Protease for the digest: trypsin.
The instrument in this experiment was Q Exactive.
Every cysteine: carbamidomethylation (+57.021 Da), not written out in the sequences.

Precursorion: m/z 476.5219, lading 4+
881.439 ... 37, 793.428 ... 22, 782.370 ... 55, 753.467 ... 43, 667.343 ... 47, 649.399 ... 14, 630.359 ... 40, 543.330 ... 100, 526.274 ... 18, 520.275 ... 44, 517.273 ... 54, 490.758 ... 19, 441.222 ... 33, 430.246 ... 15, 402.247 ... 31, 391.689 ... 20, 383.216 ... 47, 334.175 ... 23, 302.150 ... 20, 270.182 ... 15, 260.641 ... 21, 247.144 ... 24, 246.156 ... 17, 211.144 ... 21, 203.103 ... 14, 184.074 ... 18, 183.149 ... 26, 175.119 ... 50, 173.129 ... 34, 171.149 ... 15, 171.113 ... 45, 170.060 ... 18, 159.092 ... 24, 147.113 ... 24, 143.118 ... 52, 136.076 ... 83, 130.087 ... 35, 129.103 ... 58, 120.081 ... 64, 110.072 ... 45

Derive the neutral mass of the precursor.
1902.058 Da [(m/z − 1.00728) × 4].

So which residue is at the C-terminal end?
R (arginine).

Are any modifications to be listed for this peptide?
No modification to report.

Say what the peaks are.
- 175.119: y(1)
- 246.156: y(2)
- 383.216: y(3)
- 520.275: y(4)
- 260.641: y(4)(2+)
- 667.343: y(5)
- 334.175: y(5)(2+)
- 782.370: y(6)
- 391.689: y(6)(2+)
- 881.439: y(7)
- 441.222: y(7)(2+)
- 490.758: y(8)(2+)
- 526.274: y(9)(2+)
- 430.246: b(4)
- 543.330: b(5)
- 753.467: b(7)
- 517.273: y(9)-18(2+)
- 143.118: internal VA-28
- 171.113: internal VA
- 183.149: internal IP-28
- 211.144: internal IP
- 270.182: internal VAV
- 302.150: internal PGF
- 110.072: imm H
- 120.081: imm F

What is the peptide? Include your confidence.
- KPGFIPLVAVVDFHHAR (0.99)

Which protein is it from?
LAlv9 family protein (NCU07023, V5IMN4), residues 12 to 28.

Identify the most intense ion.
mz=543.330; ion=b(5); description=the first 5 residues (KPGFI), charge 1+